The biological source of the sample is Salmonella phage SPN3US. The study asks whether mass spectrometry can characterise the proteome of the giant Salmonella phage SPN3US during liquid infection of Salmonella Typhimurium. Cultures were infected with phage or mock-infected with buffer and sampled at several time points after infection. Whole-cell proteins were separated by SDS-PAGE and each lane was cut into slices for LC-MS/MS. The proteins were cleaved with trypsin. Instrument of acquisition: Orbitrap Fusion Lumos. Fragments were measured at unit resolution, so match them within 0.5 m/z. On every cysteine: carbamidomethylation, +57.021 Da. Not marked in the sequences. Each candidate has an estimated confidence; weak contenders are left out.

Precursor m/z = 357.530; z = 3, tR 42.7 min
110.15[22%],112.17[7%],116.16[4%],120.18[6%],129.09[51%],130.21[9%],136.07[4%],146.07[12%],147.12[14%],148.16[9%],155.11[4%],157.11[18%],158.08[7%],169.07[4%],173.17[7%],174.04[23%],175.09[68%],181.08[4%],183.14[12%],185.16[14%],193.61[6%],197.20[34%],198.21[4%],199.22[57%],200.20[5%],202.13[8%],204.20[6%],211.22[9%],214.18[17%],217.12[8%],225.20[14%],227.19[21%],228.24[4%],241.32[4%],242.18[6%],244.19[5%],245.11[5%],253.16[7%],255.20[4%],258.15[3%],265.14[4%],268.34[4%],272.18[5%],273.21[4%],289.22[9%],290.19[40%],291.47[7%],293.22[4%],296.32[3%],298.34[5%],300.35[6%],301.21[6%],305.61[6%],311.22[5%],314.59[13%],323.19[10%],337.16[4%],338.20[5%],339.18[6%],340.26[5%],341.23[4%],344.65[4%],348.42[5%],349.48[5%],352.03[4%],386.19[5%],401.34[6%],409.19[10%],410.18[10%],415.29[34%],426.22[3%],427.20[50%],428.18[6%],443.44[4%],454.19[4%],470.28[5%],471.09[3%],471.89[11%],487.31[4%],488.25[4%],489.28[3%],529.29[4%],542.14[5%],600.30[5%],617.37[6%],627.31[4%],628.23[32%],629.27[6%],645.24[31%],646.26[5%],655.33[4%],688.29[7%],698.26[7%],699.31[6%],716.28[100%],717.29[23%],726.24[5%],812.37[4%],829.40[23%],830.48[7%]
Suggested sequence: KLLAW(+31.99)HDR (highly likely, 90%)
Mods: dioxidation on W5
Chemical formula: C48H75N15O13
Bond coverage: 7 of 7
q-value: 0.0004
Measured neutral mass: 1069.568 Da
Order taken from the database: none
Peaks accounted for: 716.28: y5, 175.09: y1, 427.20: y3, 290.19: y2, 415.29: y6^2, 645.24: y4, 829.40: y6, 717.29: y5 iso1, 110.15: Imm-H, 157.11: y1-H2O, 225.20: b2-NH3, 146.07: y2^2, 471.89: y7^2, 323.19: y4^2 or b5^2, 410.18: y3-NH3, 409.19: y3-H2O, 830.48: y6 iso1, 428.18: y3 iso1, 242.18: b2, 646.26: y4 iso1, 426.22: b4